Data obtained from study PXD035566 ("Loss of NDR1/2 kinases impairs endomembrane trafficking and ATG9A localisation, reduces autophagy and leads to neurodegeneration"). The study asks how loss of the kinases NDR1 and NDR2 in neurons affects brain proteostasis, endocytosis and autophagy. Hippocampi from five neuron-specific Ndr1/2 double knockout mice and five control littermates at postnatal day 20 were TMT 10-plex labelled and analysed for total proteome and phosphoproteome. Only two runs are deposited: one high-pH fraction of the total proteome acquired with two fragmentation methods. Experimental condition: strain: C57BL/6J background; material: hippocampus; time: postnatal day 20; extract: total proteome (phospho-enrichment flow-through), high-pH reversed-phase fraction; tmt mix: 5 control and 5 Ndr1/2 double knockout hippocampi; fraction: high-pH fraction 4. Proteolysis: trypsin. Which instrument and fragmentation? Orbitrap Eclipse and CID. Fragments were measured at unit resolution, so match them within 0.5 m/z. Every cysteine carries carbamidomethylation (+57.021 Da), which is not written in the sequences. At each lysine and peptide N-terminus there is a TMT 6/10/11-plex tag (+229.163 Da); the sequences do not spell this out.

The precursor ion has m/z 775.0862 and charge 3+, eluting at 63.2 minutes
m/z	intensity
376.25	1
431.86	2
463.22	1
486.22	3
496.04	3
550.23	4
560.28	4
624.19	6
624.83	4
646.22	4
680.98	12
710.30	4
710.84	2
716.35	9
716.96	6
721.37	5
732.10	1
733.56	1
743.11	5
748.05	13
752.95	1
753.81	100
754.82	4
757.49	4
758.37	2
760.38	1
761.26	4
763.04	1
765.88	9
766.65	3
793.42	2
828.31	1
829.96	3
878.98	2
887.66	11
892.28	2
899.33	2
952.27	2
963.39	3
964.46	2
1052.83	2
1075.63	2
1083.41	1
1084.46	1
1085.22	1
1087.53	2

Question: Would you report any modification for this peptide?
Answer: Yes, oxidation on M13.

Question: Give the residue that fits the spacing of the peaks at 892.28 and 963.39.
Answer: The difference is 71.11, which corresponds to alanine (A), residue mass 71.04.

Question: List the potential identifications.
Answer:
* KFQQEQLAVQDEM(+15.99)VR - very high

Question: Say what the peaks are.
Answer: {"680.98": "b7++", "887.66": "b11++", "765.88": "b9++", "716.35": "b8++ or b2-H2O", "550.23": "y4", "560.28": "b5++", "963.39": "y8", "496.04": "b4++", "829.96": "b10++", "952.27": "b12++", "892.28": "y7", "964.46": "y8 isotope"}

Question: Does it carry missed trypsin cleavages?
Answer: 1: after K1.

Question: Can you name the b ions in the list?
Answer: b4, b5, b7, b9, b10, b11 and b12.